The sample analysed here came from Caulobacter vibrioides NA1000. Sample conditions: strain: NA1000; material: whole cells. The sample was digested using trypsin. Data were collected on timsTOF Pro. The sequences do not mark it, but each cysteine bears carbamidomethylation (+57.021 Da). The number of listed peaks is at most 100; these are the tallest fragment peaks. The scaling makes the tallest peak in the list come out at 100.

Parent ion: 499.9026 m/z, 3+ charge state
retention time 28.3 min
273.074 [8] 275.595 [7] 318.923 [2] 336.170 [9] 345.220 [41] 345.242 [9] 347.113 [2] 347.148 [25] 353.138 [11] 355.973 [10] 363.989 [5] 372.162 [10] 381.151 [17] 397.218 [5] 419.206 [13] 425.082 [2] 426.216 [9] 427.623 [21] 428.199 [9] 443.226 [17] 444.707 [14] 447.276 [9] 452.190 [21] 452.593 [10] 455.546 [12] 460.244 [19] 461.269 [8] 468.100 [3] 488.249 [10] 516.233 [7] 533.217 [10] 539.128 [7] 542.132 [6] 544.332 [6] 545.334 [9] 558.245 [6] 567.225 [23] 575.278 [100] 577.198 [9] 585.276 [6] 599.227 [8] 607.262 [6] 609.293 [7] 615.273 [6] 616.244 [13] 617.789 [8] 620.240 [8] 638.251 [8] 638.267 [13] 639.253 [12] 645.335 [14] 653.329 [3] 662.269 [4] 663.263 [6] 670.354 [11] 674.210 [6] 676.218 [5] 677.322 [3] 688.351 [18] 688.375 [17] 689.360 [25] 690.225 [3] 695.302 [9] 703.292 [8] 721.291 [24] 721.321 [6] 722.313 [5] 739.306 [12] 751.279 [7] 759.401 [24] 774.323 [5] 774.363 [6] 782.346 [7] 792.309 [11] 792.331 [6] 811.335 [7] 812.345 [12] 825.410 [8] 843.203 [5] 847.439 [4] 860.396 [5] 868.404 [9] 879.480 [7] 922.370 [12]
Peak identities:
* 345.220 = y3 +LGR
* 460.244 = y4 +D
* 575.278 = y5 +D
* 688.351 = y6 +L
* 759.401 = y7 +A
* 381.151 = b3 +DHQ
* 452.190 = b4 +A
* 567.225 = b5 +D
* 638.251 = b6 +A
* 739.306 = b7 +T
* 443.226 = y4-NH3
* 558.245 = y5-NH3
* 670.354 = y6-H2O
* 336.170 = y6-NH3^2
* 275.595 = b5-NH3^2
* 620.240 = b6-H2O
* 721.291 = b7-H2O
* 792.331 = b8-H2O
Likeliest peptide: DHQADATALDDLGR (0.99)
Calculated monoisotopic mass: 1496.6855 Da
Error: +0.3 ppm
Matched intensity: 40%
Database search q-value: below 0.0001
Source protein: Na(+)/H(+) antiporter NhaA (nhaA, Q9AAZ2)
Protein positions: 396-409
Residues whose order the peaks leave open: D1-Q3, L12-R14